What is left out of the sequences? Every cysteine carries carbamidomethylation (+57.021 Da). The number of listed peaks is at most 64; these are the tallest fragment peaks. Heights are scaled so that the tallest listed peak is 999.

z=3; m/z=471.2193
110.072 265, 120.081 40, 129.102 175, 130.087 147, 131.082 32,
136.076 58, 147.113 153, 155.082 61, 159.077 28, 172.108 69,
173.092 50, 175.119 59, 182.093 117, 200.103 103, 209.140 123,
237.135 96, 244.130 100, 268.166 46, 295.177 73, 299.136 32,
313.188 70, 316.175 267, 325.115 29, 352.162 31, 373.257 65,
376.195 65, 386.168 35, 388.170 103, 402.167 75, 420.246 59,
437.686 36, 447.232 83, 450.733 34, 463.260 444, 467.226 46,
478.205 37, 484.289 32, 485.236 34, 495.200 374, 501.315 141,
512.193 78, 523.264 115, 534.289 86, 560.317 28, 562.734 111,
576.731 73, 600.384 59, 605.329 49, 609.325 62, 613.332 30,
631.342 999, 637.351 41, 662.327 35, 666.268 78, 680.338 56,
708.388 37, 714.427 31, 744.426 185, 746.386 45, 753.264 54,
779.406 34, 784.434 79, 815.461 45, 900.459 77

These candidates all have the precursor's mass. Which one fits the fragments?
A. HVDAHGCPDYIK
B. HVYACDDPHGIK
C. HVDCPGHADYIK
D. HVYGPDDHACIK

Pick C, HVDCPGHADYIK.

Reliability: firm
Fragment assignments: 110.072 is Imm-H, 129.102 is y1-18, 130.087 is y1-17, 136.076 is Imm-Y, 147.113 is y1, 209.140 is a2, 237.135 is b2, 352.162 is b3, 402.167 is b7^2, 437.686 is b8^2, 450.733 is y8^2, 478.205 is PGHAD internal, 495.200 is b9^2, 512.193 is b4, 576.731 is b10^2, 609.325 is y5, 666.268 is b6, 746.386 is y6, 900.459 is y8